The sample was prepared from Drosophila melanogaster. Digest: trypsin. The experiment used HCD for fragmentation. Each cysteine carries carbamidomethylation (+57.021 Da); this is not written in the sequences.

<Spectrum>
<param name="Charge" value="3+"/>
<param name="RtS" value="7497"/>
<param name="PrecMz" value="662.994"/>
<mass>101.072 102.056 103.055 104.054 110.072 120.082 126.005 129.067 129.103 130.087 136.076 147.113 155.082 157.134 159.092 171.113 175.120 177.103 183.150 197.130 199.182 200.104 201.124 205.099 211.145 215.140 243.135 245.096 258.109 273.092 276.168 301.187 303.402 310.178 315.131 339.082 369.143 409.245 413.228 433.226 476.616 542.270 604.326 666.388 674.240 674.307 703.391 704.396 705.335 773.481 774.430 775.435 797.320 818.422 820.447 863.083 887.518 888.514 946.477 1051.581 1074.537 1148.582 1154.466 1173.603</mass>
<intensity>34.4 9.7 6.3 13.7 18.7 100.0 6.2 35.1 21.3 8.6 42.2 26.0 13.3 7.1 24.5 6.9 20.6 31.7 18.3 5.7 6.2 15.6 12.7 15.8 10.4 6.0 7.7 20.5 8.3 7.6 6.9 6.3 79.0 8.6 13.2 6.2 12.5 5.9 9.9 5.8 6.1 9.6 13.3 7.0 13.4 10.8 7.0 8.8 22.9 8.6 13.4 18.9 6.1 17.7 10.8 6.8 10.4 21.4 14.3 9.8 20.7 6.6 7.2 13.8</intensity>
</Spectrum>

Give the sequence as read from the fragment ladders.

At charge 3+, a precursor m/z of 662.994 gives a neutral mass of 1985.960 Da.

y ladder from the C-terminus, baseline water + proton = 19.018:
y1 175.120: +156.102 = R
y2 276.168: +101.048 = T
y3 413.228: +137.060 = H
y4 542.270: +129.042 = E
y5 705.335: +163.065 = Y
y6 818.422: +113.087 = L/I
y7 946.477: +128.055 = Q
y8 1074.537: +128.060 = Q
y9 1173.603: +99.066 = V
Subtract the last y ion from the whole peptide (MH+): 813.36 = an open gap

b ladder, starting at 1.007 for a proton, read from the N-terminus:
b 129.067: +128.060 = possibly Q, or A + G (order not shown)
b 200.104: +71.037 = A
b 315.131: +115.027 = D

From b 315.131, y 1173.603 and the neutral mass: 499.24 = an open gap

What the steps support is [128.060 Da]AD[499.24 Da]VQQLYEHTR; they leave the rest open. Any L could be I.

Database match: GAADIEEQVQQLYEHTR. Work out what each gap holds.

128.060 = GA (calculated 128.059)
499.24 = IEEQ (calculated 499.228)
Peptide mass: 1985.944 Da (calculated).

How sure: 99%
Matched peaks:
101.072: a2
102.056: immonium E
110.072: immonium H
129.067: b2
136.076: immonium Y
175.120: y1
200.104: b3
258.109: int AAD
276.168: y2
315.131: b4
413.228: y3
542.270: y4
705.335: y5
818.422: y6
946.477: y7
1074.537: y8
1173.603: y9